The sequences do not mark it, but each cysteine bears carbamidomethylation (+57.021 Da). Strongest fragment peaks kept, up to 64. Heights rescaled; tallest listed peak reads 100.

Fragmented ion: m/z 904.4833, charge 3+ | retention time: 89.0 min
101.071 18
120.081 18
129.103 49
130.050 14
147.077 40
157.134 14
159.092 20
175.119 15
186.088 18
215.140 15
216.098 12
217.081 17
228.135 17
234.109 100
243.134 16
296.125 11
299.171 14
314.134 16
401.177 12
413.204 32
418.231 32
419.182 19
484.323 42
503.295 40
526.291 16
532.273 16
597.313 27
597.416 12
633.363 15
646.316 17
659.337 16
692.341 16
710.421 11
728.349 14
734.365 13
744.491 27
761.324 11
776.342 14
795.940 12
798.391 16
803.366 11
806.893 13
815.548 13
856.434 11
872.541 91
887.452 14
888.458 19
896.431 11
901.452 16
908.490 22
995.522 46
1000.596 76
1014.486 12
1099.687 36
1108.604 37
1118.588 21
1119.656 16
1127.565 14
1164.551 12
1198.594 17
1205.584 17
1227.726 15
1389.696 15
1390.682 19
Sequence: VKAGDSTPEELANATQVQGAFLPIVR, probability 99%
Mods: none
Molecular formula: C119H195N33O39
Monoisotopic mass: 2710.4290 Da
Mass error: -0.3 ppm
Intensity explained: 32%
Backbone bonds with an ion: 13 of 25
Precursor neutral mass: 2710.428 Da
Ion assignments: 175.12 = y1 | 484.32 = y4 | 597.42 = y5 | 744.49 = y6 | 872.54 = y8 | 1000.60 = y9 | 1227.73 = y11 | 659.34 = b7 | 1014.49 = b10 | 1127.57 = b11 | 1198.59 = b12 | 692.34 = b14++ | 806.89 = b16++ | 856.43 = b17++ | 734.37 = b15-NH3++ | 798.39 = b16-NH3++ | 299.17 = internal-LAN | 101.07 = imm. Q | 120.08 = imm. F

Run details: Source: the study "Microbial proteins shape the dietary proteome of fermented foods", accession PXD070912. The sample: material: tempeh; extract: SDS lysate, S-Trap tryptic peptides. Enzyme: trypsin. The spectra come from Orbitrap Exploris 480, and fragmentation was by HCD.